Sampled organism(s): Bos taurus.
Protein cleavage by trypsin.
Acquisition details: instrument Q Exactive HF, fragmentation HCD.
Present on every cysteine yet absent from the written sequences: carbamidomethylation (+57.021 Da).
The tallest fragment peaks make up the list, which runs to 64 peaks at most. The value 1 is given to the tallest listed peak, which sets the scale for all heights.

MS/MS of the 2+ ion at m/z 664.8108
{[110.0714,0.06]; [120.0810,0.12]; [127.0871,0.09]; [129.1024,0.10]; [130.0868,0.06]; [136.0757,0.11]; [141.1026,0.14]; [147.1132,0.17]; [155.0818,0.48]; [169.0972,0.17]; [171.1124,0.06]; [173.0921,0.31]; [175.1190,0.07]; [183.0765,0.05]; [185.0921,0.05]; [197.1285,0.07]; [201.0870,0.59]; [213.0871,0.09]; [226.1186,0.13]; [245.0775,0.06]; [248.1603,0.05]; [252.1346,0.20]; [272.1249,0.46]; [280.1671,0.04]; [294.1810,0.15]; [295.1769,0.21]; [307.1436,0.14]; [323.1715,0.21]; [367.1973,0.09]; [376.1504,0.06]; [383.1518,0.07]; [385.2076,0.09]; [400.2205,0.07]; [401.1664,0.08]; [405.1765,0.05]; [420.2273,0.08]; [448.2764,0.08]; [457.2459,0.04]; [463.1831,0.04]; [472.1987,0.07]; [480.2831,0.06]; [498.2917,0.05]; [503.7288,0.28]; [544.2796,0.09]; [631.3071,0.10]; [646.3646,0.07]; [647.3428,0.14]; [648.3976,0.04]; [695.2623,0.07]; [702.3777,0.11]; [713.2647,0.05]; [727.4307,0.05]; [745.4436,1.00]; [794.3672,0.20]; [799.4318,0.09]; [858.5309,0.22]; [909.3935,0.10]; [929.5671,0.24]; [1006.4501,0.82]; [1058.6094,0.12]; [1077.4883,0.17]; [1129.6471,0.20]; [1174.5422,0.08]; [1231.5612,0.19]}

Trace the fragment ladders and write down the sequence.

Charge 2+ and m/z 664.8108 put the neutral mass of the precursor at 1327.607 Da.

y ladder from the C-terminus, baseline water + proton = 19.018:
y1 147.1132: +128.0954 = K
y2 294.1810: +147.0678 = F
y3 457.2459: +163.0649 = Y
y4 544.2796: +87.0337 = S
y5 631.3071: +87.0275 = S
y6 794.3672: +163.0601 = Y
y7 909.3935: +115.0263 = D
y8 1006.4501: +97.0566 = P
y9 1077.4883: +71.0382 = A
y10 1174.5422: +97.0539 = P
y11 1231.5612: +57.0190 = G
Interval from the last y ion to the full peptide (MH+): 97.05 = P

We read the b series from the N-terminus, starting from a proton (1.007):
b2 155.0818: +154.0745 = tentatively G + P, order unknown
b3 252.1346: +97.0528 = P
b4 323.1715: +71.0369 = A
b5 420.2273: +97.0558 = P

Matched peptide: PGPAPDYSSYFK. Calculated mass: 1327.608 Da.

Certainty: near certain
Marked peaks: y8 (1006.4501); b2 (155.0818); y8^2+ (503.7288); a4 (295.1769); b4 (323.1715); y6 (794.3672); b3 (252.1346); y11 (1231.5612); y9 (1077.4883); y1 (147.1132); y2 (294.1810); GPA internal (226.1186); Imm-F (120.0810); Imm-Y (136.0757); y5 (631.3071); y1-H2O (129.1024); y7 (909.3935); y4 (544.2796); a2 (127.0871); y10 (1174.5422); b5 (420.2273); PDY internal (376.1504); y1-NH3 (130.0868); PDYS internal (463.1831); y3 (457.2459)